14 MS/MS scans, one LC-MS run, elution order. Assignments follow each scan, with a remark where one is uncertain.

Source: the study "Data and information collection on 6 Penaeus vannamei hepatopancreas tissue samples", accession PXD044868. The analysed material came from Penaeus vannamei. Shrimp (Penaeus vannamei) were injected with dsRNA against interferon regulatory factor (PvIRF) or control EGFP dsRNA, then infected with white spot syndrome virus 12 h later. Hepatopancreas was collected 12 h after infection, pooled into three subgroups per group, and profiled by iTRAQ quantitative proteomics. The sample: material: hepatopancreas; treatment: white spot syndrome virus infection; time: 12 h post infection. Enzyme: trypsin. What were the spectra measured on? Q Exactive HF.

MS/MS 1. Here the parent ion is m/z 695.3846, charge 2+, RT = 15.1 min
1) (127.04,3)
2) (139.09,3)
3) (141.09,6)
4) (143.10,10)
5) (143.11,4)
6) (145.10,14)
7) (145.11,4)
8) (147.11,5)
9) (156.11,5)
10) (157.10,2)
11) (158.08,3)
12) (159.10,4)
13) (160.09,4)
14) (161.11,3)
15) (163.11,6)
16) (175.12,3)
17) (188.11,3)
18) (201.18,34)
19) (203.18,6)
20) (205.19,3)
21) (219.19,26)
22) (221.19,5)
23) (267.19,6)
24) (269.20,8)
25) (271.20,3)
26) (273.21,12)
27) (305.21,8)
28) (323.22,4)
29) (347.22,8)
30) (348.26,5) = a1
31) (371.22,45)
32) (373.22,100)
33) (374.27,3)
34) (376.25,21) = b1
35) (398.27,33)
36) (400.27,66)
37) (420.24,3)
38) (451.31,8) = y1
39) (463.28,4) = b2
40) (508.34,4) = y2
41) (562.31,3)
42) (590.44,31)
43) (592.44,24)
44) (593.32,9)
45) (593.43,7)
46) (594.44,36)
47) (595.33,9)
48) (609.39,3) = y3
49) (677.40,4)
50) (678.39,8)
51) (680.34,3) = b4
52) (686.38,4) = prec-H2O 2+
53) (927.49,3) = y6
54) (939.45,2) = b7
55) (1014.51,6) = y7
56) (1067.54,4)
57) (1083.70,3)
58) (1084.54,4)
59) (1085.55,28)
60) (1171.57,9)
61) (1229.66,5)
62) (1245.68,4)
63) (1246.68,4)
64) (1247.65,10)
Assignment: [+304.2054]-ASGC[+57.0215]TTGK[+304.2054] 0.75 or something unlisted 0.25
Neutral mass: 1388.755 Da

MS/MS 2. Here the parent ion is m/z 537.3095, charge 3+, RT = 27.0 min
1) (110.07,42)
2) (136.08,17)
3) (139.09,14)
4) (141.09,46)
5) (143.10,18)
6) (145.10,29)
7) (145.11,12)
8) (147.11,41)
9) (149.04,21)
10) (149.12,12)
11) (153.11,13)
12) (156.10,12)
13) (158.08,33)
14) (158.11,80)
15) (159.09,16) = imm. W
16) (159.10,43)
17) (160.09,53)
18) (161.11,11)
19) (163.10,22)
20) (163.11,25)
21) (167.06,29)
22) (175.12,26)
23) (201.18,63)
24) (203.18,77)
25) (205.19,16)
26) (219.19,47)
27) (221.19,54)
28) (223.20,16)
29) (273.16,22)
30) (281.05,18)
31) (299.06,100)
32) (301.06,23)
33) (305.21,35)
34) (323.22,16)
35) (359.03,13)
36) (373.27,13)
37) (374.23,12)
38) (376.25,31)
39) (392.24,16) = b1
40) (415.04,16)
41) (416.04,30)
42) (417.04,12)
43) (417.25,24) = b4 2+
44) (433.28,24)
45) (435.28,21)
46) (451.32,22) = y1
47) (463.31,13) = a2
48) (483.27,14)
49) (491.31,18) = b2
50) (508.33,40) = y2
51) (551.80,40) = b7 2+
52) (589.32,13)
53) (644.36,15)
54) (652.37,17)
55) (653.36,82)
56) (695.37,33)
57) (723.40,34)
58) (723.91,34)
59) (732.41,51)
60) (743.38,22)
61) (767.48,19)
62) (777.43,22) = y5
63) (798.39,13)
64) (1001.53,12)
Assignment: [+304.2054]-SVWRPGDGK[+304.2054] 0.60 or something unlisted 0.40
Neutral mass: 1608.907 Da

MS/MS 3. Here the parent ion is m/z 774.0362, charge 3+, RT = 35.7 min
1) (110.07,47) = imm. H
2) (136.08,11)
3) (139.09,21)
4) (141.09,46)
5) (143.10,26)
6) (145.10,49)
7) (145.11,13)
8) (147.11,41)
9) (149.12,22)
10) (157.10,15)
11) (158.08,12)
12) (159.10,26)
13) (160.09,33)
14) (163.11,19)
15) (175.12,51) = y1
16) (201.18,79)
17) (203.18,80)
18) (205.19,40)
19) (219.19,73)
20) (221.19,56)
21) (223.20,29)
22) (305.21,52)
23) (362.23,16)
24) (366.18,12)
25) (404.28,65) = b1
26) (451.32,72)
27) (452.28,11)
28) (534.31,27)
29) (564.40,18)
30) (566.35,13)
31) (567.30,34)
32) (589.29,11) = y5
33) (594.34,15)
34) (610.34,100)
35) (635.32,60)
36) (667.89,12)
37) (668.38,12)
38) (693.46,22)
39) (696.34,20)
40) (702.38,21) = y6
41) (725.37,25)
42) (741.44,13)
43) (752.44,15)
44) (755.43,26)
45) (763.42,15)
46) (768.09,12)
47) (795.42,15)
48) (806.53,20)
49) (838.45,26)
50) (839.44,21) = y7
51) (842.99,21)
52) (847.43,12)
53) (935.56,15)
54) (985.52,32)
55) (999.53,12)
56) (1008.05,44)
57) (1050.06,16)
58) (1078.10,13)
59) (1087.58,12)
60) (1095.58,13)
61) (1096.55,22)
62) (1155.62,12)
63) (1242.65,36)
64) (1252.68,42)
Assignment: [+304.2054]-VC[+57.0215]ETDQQNAMHLVEGER 0.65 or something unlisted 0.35
Neutral mass: 2319.087 Da

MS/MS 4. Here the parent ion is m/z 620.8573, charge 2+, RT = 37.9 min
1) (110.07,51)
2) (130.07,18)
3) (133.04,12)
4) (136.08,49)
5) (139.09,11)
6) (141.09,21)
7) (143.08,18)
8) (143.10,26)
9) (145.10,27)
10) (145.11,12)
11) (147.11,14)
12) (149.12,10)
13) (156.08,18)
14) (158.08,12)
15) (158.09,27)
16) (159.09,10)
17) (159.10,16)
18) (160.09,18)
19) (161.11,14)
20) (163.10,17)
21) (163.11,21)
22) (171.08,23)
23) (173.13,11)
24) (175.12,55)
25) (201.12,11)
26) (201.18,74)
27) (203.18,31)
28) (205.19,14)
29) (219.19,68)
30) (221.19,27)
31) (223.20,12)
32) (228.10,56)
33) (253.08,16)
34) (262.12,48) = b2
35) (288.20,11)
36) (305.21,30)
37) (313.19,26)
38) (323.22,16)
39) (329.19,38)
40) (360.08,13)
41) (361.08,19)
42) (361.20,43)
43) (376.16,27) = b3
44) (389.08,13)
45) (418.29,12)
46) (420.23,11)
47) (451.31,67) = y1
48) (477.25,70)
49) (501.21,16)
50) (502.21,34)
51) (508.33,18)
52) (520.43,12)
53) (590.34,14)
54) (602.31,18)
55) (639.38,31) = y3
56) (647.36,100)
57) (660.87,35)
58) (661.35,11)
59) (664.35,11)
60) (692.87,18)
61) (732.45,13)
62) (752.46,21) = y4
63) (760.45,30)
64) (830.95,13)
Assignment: FNNIIGMK[+304.2054] 0.75 or something unlisted 0.25
Neutral mass: 1239.700 Da

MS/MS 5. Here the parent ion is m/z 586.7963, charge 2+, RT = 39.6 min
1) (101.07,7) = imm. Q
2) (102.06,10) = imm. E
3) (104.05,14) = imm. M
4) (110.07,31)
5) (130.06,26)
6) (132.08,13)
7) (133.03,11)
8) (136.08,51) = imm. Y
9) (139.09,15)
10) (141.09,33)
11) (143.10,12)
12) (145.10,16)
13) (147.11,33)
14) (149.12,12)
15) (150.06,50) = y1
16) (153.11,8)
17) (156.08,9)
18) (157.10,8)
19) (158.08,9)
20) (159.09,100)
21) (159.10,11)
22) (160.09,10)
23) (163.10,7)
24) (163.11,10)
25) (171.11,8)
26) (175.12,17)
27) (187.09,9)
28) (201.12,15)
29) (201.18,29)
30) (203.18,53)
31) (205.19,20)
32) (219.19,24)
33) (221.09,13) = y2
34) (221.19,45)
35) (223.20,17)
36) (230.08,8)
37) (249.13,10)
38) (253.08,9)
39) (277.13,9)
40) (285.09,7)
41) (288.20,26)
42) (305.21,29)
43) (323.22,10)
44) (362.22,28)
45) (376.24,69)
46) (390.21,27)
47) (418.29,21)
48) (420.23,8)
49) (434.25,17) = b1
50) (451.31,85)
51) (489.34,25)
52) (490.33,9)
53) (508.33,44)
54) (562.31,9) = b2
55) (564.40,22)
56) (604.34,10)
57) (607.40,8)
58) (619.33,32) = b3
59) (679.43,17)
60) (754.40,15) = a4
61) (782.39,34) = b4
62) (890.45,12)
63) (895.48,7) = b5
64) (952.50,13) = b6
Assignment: [+304.2054]-EQGYLGAM 0.99
Elemental formula: C44[13C]7H81N12[15N]O16S
Theoretical neutral mass: 1171.5850 Da
Share of listed intensity explained: 20%
Bonds covered: 7 of 7
Neutral mass: 1171.578 Da

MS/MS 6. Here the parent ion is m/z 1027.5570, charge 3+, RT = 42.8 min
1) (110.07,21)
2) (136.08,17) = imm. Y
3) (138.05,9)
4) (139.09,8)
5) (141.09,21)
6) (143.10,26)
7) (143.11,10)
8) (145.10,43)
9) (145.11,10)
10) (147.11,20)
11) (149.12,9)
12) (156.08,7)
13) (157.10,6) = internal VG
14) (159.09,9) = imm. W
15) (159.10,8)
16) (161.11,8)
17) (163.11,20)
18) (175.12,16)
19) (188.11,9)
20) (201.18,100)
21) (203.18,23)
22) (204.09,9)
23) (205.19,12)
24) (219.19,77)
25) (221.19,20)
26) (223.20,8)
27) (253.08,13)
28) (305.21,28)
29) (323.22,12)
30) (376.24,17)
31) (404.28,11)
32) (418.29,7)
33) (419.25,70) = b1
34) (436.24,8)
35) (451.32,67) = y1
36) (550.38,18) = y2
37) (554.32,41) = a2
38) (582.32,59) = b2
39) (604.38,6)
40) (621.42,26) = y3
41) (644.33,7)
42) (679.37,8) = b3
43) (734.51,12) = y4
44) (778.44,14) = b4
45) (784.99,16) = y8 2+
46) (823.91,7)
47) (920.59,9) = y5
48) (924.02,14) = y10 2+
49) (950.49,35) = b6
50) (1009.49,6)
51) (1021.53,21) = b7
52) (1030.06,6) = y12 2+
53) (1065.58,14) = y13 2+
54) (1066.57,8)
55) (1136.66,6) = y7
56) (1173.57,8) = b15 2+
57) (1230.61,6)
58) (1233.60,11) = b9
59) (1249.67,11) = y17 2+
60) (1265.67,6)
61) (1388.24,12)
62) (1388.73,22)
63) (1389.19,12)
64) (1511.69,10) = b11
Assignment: [+304.2054]-NYPVGDAPDYDK[+304.2054]SEWLAVK[+304.2054] isolated at M+1 0.99
Elemental formula: C120[13C]21H215N32[15N]3O41
Theoretical neutral mass: 3078.6430 Da
Share of listed intensity explained: 43%
Bonds covered: 14 of 18
Neutral mass: 3079.649 Da (M+1 peak)

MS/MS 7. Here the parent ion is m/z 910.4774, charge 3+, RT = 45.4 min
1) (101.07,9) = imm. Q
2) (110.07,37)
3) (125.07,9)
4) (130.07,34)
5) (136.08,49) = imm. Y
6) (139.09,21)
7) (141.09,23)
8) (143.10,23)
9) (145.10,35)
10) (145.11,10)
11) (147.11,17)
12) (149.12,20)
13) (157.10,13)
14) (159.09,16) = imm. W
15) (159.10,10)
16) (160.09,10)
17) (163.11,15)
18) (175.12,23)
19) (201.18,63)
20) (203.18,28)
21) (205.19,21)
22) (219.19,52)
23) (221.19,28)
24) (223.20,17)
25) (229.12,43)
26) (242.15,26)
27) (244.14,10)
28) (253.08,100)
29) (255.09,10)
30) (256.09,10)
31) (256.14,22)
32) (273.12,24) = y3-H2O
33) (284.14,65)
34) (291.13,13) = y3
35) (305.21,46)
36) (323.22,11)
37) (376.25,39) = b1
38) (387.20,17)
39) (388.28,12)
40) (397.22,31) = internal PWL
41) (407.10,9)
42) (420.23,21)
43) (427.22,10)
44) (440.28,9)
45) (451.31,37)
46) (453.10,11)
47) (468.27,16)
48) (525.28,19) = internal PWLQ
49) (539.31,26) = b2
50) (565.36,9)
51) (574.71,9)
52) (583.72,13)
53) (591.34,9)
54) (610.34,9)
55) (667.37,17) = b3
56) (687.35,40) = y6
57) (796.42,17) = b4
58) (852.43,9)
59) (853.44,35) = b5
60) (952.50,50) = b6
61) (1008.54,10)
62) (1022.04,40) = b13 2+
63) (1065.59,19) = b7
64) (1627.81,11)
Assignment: [+304.2054]-AYQEGVITEEDAK[+304.2054]PWLQGS 0.99
Elemental formula: C108[13C]14H189N29[15N]2O39
Theoretical neutral mass: 2728.4169 Da
Share of listed intensity explained: 29%
Bonds covered: 9 of 18
Protein match: Anti-lipopolysaccharide factor like protein (C7M84_010285, A0A3R7MWL6)
Neutral mass: 2728.410 Da

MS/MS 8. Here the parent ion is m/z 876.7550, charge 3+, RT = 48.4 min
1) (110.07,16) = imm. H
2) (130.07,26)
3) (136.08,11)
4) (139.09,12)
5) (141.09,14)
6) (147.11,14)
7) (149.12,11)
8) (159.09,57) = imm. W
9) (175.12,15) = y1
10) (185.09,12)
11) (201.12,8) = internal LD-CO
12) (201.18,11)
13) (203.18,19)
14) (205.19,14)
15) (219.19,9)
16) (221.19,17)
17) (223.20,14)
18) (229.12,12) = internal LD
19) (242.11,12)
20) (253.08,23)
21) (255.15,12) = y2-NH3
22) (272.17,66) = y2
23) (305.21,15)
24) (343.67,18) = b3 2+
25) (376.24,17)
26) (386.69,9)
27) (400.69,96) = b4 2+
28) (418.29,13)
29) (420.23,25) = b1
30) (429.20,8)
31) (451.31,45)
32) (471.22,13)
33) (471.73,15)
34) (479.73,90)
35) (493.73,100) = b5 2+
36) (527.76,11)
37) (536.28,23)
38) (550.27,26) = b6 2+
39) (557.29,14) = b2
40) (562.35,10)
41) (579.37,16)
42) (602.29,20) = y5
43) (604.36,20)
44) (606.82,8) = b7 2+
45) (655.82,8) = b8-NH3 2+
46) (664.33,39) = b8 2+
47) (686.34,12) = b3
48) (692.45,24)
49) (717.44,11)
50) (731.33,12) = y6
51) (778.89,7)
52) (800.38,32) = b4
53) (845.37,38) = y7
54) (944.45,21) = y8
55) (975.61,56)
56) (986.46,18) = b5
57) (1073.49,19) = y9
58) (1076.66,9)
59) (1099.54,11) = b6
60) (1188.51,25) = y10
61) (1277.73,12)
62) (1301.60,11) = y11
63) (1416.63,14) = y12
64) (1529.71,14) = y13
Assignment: [+304.2054]-DHENWILDLDEVNESNEPR 0.99
Elemental formula: C105[13C]7H170N31[15N]O41
Theoretical neutral mass: 2627.2406 Da
Share of listed intensity explained: 54%
Bonds covered: 16 of 18
Protein match: Sphingomyelin phosphodiesterase (C7M84_008784, A0A3R7PP68)
Neutral mass: 2627.243 Da

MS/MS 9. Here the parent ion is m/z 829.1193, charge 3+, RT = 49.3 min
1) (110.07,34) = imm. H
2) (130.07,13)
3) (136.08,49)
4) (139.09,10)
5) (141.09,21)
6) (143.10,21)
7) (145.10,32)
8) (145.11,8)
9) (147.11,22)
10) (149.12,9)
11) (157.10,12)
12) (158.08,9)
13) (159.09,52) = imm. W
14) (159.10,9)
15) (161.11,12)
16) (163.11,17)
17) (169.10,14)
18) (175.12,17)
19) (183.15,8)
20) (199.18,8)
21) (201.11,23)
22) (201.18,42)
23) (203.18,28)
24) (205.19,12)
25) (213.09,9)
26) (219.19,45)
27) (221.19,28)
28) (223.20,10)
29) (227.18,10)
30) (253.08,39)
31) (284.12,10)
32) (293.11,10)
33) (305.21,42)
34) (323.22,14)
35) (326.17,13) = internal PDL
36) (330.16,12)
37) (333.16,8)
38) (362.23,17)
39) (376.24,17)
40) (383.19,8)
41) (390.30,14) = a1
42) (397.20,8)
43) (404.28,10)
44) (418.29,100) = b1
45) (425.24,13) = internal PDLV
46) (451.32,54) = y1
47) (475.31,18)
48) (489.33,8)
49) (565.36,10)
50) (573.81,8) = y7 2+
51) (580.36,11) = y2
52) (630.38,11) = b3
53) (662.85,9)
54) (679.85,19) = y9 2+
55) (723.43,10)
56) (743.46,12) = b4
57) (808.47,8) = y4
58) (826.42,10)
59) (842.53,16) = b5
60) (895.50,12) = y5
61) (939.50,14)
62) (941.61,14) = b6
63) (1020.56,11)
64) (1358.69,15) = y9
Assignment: [+304.2054]-IPDLVVWPN[+0.9840]NHSEVEK[+304.2054] 0.85 or [+304.2054]-IPDLVVWPNN[+0.9840]HSEVEK[+304.2054] 0.10
The peaks do not settle the modification site.
Elemental formula: C99[13C]14H177N27[15N]2O33
Theoretical neutral mass: 2484.3474 Da
Share of listed intensity explained: 34%
Bonds covered: 11 of 15
Protein match: Alkylglycerone-phosphate synthase (C7M84_005379, A0A423THQ8)
Neutral mass: 2484.336 Da

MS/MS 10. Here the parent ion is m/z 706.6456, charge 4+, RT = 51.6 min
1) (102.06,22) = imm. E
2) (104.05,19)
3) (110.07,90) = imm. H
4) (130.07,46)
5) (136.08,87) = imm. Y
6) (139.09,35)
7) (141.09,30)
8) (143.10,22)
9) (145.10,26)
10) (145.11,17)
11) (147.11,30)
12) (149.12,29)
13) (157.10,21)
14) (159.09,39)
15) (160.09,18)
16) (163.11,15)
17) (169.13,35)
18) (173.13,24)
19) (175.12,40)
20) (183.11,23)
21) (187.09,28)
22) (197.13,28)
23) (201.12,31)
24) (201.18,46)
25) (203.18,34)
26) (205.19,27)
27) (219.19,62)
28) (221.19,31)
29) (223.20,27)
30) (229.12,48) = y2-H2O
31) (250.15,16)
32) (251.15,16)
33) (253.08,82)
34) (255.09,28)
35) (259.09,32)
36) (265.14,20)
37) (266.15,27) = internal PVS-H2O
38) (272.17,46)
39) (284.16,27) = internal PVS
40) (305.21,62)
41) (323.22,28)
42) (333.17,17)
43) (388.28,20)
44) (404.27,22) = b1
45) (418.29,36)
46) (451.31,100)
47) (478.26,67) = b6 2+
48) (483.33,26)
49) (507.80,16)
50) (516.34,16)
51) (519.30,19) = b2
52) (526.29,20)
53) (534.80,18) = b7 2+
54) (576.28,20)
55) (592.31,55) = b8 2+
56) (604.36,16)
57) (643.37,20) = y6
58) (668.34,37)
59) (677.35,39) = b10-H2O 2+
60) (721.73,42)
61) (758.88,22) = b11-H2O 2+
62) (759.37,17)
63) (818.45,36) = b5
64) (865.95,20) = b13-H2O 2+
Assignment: [+304.2054]-VDGELHIDSTYLTK[+304.2054]PVSLEV 0.80 or something unlisted 0.20
Neutral mass: 2822.553 Da

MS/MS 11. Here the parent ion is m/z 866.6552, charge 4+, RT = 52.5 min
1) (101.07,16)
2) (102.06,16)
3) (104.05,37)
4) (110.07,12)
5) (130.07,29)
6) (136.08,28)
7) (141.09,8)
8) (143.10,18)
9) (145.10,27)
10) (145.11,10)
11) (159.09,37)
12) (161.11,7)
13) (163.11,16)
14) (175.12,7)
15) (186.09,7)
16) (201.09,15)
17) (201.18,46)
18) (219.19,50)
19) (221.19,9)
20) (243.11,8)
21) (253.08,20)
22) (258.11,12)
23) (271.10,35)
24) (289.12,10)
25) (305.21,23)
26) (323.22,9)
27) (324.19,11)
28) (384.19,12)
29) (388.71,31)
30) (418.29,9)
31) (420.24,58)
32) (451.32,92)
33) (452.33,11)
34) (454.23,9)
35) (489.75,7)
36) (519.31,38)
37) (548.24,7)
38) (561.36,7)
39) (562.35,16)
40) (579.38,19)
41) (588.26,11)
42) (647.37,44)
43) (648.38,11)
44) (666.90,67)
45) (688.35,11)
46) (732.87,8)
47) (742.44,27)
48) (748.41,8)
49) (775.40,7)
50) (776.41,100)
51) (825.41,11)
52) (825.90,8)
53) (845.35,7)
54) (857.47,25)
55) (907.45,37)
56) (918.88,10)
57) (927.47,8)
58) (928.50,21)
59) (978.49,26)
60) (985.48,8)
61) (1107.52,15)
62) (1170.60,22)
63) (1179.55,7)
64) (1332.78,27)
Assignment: unidentified
Neutral mass: 3462.592 Da

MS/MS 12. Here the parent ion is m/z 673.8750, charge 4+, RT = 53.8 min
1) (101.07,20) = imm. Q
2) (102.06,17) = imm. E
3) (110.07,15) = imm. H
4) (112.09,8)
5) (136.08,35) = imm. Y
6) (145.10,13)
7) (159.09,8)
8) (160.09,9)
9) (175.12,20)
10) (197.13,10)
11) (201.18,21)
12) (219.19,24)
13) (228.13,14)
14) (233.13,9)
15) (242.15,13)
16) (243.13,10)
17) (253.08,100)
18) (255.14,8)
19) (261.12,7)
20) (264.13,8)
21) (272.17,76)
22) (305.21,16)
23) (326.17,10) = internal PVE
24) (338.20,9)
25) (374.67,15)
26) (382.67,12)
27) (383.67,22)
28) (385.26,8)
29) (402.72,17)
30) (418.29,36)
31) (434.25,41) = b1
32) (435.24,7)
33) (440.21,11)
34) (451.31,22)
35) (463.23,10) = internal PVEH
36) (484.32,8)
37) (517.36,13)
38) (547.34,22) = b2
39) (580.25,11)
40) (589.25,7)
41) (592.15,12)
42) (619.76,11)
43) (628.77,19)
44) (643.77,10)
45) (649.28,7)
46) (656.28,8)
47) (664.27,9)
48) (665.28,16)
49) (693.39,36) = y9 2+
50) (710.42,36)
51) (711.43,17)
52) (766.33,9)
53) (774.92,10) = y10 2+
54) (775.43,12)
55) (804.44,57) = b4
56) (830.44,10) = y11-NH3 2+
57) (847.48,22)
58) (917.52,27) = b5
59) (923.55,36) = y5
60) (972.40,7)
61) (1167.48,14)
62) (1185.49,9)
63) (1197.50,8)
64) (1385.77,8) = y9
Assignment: [+304.2054]-ELQELVQYPVEHPDK[+304.2054]FL 0.90
Elemental formula: C111[13C]14H194N28[15N]2O35
Theoretical neutral mass: 2691.4733 Da
Share of listed intensity explained: 31%
Bonds covered: 7 of 16
Protein match: vesicle-fusing ATPase (C7M84_002897, A0A423TPP0)
Neutral mass: 2691.471 Da

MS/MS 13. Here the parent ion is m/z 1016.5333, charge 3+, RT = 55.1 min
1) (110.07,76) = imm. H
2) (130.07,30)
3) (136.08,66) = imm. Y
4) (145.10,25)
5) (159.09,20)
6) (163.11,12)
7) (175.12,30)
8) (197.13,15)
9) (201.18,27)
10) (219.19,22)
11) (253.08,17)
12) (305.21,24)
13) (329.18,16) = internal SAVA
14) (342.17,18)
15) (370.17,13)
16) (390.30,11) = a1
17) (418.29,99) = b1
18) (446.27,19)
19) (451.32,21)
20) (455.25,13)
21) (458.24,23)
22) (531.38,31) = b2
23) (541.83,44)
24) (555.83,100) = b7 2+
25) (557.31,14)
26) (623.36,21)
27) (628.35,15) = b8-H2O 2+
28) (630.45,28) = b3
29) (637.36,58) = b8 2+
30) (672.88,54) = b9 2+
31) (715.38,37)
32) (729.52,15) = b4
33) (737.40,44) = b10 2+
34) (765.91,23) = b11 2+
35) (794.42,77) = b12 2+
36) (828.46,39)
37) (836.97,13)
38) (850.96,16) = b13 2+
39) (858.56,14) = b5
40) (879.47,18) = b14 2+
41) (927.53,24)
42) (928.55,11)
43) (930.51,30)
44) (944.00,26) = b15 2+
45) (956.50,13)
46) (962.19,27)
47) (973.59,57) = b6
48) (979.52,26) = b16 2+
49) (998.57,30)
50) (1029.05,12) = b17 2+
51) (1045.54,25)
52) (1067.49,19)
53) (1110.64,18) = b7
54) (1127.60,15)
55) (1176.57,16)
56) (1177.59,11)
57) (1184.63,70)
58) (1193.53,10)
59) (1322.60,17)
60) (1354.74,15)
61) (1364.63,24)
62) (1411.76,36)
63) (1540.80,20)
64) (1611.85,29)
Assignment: [+304.2054]-IIVVEDHYAEGGIGEAVLSAVAMERD 0.99
Elemental formula: C126[13C]7H215N34[15N]O44S
Theoretical neutral mass: 3046.5588 Da
Share of listed intensity explained: 49%
Bonds covered: 17 of 25
Protein match: transketolase (C7M84_021151, A0A423SA92)
Neutral mass: 3046.578 Da

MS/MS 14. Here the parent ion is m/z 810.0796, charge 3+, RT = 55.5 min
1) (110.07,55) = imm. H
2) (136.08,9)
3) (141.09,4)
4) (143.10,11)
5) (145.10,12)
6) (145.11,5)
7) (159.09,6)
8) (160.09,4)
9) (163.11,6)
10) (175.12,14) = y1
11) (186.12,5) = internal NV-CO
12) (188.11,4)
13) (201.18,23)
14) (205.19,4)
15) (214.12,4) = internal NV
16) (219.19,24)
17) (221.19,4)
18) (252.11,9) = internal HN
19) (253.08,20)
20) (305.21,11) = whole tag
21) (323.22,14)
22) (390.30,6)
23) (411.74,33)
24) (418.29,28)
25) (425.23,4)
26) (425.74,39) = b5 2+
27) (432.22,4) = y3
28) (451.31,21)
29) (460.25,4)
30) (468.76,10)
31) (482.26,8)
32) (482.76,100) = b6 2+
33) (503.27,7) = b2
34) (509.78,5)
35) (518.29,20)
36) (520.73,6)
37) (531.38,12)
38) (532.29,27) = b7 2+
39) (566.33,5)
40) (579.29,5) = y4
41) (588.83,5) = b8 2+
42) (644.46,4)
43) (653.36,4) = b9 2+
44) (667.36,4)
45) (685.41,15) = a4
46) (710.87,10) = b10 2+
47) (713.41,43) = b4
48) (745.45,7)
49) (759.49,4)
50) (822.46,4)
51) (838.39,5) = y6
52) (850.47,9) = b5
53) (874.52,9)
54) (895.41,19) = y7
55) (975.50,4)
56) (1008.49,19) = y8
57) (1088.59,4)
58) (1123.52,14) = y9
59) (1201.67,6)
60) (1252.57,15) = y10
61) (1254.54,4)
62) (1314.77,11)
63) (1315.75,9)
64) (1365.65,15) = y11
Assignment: [+304.2054]-Q[-17.0265]SPLHNVLEDLGC[+57.0215]VFQER 0.70 or something unlisted 0.30
Neutral mass: 2427.217 Da